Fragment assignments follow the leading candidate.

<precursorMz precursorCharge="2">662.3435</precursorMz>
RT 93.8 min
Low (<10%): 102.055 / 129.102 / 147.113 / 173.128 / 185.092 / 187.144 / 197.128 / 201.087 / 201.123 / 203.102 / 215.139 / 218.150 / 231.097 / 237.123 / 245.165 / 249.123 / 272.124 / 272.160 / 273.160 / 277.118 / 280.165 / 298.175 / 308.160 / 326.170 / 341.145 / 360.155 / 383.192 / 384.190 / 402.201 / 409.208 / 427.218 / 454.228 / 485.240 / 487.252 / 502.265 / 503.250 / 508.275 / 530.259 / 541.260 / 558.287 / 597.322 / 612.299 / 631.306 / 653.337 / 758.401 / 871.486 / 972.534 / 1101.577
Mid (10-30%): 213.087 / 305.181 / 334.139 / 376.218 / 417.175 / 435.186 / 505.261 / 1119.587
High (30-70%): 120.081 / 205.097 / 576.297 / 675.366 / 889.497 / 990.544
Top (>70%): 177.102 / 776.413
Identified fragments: 102.055 = immonium E | 120.081 = immonium F | 129.102 = y1-H2O | 147.113 = y1 | 177.102 = a2 | 187.144 = internal-TL-CO | 197.128 = internal-TL-H2O | 201.087 = internal-AE | 201.123 = y2-NH3 | 203.102 = internal-ET-CO | 205.097 = b2 | 213.087 = internal-ET-H2O | 215.139 = internal-TL | 218.150 = y2 | 231.097 = internal-ET | 249.123 = internal-FE-CO | 272.124 = internal-AEA | 272.160 = internal-TVA | 277.118 = internal-FE | 305.181 = y3 | 334.139 = b3 | 376.218 = y4 | 417.175 = b4-H2O | 435.186 = b4 | 487.252 = y5-H2O | 505.261 = y5 | 530.259 = b5-H2O | 558.287 = y6-H2O | 576.297 = y6 | 631.306 = b6-H2O | 653.337 = precursor-H2O^2 | 675.366 = y7 | 758.401 = y8-H2O | 776.413 = y8 | 871.486 = y9-H2O | 889.497 = y9 | 972.534 = y10-H2O | 990.544 = y10 | 1101.577 = y11-H2O | 1119.587 = y11
Best match: GFETLTVAEASAK, 99%
Mods: none | Formula: C58H94N14O21 | Monoisotopic mass: 1322.6718 Da | Precursor mass error: +0.5 ppm | Bonds covered: 11 of 12 | Measured neutral mass: 1322.672 Da

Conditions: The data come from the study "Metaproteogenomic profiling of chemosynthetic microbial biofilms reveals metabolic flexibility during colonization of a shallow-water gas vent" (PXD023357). The proteins were cleaved with trypsin.